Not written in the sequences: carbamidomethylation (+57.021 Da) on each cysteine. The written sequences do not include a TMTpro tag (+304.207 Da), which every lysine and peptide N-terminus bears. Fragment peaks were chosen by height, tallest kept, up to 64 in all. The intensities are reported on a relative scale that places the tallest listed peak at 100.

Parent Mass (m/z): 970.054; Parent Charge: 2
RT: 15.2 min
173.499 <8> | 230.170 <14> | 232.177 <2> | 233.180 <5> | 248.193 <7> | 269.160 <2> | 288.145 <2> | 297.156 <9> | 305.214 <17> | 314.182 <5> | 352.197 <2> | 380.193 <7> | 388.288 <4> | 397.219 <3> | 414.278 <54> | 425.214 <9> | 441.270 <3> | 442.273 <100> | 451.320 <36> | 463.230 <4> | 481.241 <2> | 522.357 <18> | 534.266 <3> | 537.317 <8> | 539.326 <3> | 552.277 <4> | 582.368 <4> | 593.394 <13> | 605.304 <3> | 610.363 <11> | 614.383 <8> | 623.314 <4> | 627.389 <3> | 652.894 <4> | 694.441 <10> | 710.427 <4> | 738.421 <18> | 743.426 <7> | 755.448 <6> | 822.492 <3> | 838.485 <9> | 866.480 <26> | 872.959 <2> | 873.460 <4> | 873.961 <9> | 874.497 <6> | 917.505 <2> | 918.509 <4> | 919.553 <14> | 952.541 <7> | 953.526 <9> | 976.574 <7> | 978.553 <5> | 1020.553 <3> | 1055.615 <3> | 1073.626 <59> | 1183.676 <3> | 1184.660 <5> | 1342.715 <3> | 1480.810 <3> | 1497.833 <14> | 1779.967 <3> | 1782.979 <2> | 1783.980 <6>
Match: HPAQQPGPQTAAK
ID confidence: 0.99
Mods: only the fixed ones; Molecular formula: C73[13C]14H141N21[15N]4O24; Theoretical neutral mass: 1938.0932 Da; Intensity explained: 74%; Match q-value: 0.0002; Taxon: Rattus norvegicus; Neutral mass: 1938.093 Da; Order not fixed by the main ion series: none
Identified fragments: {"b1": 442.273, "y8": 1073.626, "a1": 414.278, "y1": 451.320, "b5": 866.480, "y2": 522.357, "b4": 738.421, "intact tag": 305.214, "y6": 919.553, "y12": 1497.833, "y3": 593.394, "b3": 610.363, "y4": 694.441, "internal PAQQ": 425.214, "internal PAQ": 297.156, "a5": 838.485, "y8++": 537.317, "y7": 976.574, "internal QPGP": 380.193, "y9-NH3": 1184.660, "a4": 710.427, "a3": 582.368, "internal PGPQTA": 552.277, "b2": 539.326, "y5": 822.492, "b7": 1020.553, "y8-H2O": 1055.615, "y9-H2O": 1183.676, "y12-NH3": 1480.810, "internal PGPQT": 481.241}

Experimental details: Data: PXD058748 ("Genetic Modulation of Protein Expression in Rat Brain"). The biological source of the sample is Rattus norvegicus. The sample was digested using trypsin. MS2 spectra: HCD, acquired on Orbitrap Fusion.